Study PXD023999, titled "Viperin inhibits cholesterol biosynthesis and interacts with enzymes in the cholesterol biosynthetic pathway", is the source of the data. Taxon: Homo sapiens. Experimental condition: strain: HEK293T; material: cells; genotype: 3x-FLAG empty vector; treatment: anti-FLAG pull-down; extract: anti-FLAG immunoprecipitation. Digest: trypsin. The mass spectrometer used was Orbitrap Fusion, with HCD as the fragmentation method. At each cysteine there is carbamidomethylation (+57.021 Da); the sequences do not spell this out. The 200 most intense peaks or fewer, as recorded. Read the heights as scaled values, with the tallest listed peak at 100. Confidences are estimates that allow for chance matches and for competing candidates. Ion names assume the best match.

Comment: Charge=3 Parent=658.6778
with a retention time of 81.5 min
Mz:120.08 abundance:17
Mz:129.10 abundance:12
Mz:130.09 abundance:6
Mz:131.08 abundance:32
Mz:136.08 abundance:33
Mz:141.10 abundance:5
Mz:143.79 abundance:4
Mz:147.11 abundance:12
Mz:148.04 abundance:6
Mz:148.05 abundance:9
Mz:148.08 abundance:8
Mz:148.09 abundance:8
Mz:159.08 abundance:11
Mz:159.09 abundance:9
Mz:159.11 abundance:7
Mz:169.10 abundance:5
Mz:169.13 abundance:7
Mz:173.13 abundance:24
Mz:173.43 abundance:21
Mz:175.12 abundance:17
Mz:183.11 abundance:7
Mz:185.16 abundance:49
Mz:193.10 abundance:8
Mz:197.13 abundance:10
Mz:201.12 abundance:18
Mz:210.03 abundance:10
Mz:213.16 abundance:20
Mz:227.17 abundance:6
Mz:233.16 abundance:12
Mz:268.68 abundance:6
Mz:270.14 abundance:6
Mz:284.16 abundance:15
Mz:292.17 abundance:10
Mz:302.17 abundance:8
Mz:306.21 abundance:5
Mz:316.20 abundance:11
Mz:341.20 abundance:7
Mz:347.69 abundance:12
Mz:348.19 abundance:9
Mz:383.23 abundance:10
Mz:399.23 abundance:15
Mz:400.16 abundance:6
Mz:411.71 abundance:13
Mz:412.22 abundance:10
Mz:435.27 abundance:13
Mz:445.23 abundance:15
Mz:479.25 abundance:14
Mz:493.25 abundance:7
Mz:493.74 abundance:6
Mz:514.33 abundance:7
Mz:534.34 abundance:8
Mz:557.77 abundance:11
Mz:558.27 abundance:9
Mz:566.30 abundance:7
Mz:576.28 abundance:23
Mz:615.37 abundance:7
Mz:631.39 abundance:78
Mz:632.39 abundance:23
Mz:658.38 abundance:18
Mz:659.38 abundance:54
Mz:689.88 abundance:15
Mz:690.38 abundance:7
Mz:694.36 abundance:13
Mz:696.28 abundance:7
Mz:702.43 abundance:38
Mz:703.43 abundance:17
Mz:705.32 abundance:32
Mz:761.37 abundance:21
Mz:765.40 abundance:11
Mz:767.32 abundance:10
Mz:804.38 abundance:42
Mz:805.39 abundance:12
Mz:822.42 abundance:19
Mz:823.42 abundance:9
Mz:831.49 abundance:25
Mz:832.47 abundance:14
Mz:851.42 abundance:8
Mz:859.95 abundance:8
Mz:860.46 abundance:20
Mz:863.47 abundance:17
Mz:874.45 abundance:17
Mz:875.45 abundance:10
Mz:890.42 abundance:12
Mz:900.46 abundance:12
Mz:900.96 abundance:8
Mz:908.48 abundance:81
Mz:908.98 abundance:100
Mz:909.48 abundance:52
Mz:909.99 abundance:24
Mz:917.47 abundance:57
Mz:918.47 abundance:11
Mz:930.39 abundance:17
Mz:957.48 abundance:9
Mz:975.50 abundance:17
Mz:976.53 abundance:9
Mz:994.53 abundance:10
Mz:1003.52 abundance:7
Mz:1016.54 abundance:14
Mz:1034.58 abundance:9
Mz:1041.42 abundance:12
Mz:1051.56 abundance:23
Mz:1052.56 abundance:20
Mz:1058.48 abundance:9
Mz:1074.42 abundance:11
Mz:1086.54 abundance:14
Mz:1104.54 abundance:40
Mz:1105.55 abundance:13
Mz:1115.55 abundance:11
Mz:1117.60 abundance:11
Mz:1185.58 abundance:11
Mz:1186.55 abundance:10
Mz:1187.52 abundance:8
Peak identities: 120.08 imm F, 131.08 a2, 136.08 imm Y, 159.08 b2, 175.12 y1, 316.20 y5^2, 341.20 PSR internal, 435.27 y3, 534.34 y4, 566.30 PSRPQ internal, 631.39 y5, 632.39 y5 M+1, 694.36 PSRPQQ internal, 702.43 y6, 703.43 y6 M+1, 761.37 b15-H2O^2, 859.95 y15^2, 900.46 b17^2, 900.96 b17^2 M+1, 908.48 y16^2, 908.98 y16^2 M+1, 909.48 y16^2 M+2, 976.53 y8-H2O, 994.53 y8, 1051.56 y9, 1052.56 y9 M+1
Putative IDs:
  SAPSRPQQAGYEAPVLFR (99%)
Chemical formula: C88H136N26O26; Precursor mass error: -0.2 ppm; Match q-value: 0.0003; Protein: Biogenesis of lysosome-related organelles complex 1 subunit 4 (BLOC1S4, Q9NUP1)
Likely also present: SITVLVEGENTR (2+, m/z 659.35): 201.12 b2, 302.17 b3, 514.33 b5, 576.28 y5, 705.32 y6, 804.38 y7, 917.47 y8, 1016.54 y9